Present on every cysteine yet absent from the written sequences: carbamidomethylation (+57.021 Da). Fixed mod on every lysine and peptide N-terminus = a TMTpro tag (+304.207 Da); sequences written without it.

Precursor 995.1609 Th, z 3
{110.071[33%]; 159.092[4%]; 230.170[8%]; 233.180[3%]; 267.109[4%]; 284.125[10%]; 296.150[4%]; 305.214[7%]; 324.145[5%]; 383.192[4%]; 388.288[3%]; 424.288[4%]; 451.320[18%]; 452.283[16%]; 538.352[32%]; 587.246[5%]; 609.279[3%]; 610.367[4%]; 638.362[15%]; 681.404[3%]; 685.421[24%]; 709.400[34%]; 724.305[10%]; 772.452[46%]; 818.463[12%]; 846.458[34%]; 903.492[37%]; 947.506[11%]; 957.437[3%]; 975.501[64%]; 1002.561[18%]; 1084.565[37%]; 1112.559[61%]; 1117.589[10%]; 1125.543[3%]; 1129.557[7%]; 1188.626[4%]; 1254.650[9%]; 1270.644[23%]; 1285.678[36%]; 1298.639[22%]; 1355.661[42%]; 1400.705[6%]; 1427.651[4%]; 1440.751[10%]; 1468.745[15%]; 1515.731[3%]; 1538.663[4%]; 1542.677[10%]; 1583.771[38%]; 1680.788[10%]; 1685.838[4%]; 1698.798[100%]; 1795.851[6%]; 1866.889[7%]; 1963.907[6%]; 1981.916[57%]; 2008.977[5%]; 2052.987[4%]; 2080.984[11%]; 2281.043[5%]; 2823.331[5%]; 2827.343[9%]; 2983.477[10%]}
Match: FWAHEHWGLDDPADVMSFSK
Confidence: firm
Mods: only the fixed ones; Elemental formula: C126[13C]14H197N29[15N]4O37S; Calculated mass: 2982.4620 Da; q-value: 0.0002; From protein: 4-aminobutyrate aminotransferase, mitochondrial (Abat, P50554); Organism: Rattus norvegicus
Fragment ions: 110.071 (imm. H) | 159.092 (imm. W) | 267.109 (internal-HE) | 284.125 (internal-DPA) | 296.150 (internal-HW-CO) | 305.214 (intact tag) | 324.145 (internal-HW) | 383.192 (internal-PADV) | 424.288 (a1) | 451.320 (y1) | 452.283 (b1) | 538.352 (y2) | 610.367 (a2) | 638.362 (b2) | 681.404 (a3) | 685.421 (y3) | 709.400 (b3) | 772.452 (y4) | 818.463 (a4) | 846.458 (b4) | 903.492 (y5) | 947.506 (a5) | 975.501 (b5) | 1002.561 (y6) | 1084.565 (a6) | 1112.559 (b6) | 1117.589 (y7) | 1188.626 (y8) | 1270.644 (a7) | 1285.678 (y9) | 1298.639 (b7) | 1355.661 (b8) | 1400.705 (y10) | 1440.751 (a9) | 1468.745 (b9) | 1515.731 (y11) | 1583.771 (b10) | 1680.788 (b11-H2O) | 1685.838 (y13) | 1698.798 (b11) | 1795.851 (b12) | 1866.889 (b13) | 1963.907 (b14-H2O) | 1981.916 (b14) | 2008.977 (y15) | 2052.987 (a15) | 2080.984 (b15) | 2281.043 (b17-H2O) | 2983.477 (precursor)

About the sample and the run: Sample origin: Rattus norvegicus. Conditions of this sample: material: hippocampus; time: young adult (8 weeks old at start); tmt mix: ethanol gavage and water gavage rats; fraction: 6. Proteins were subjected to digestion with trypsin. Instrument of acquisition: Q Exactive HF.